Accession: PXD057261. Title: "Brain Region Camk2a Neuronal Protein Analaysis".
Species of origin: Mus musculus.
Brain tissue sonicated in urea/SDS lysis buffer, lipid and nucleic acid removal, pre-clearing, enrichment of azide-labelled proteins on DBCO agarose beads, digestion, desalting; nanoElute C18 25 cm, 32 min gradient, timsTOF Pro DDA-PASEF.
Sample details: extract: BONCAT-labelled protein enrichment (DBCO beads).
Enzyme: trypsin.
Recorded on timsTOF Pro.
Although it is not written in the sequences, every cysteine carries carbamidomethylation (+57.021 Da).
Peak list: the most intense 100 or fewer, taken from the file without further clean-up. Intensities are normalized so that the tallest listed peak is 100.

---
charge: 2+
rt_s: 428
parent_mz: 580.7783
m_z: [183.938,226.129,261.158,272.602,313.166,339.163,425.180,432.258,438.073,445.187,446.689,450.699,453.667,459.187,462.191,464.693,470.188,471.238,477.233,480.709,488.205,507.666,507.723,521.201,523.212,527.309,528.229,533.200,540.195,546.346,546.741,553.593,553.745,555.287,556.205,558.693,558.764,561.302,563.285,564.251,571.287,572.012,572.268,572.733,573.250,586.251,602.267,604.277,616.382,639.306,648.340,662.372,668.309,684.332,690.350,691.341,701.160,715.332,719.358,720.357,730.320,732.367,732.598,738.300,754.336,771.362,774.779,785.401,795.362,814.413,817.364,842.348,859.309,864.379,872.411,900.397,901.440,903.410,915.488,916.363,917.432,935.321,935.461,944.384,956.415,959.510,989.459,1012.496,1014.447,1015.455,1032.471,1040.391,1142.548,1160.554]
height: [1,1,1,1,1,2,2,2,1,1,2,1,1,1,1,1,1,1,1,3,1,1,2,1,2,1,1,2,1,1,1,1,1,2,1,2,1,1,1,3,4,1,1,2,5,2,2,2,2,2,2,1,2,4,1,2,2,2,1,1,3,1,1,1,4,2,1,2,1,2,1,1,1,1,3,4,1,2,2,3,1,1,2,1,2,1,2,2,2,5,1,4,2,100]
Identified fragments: -
Peptide call: no peptide assigned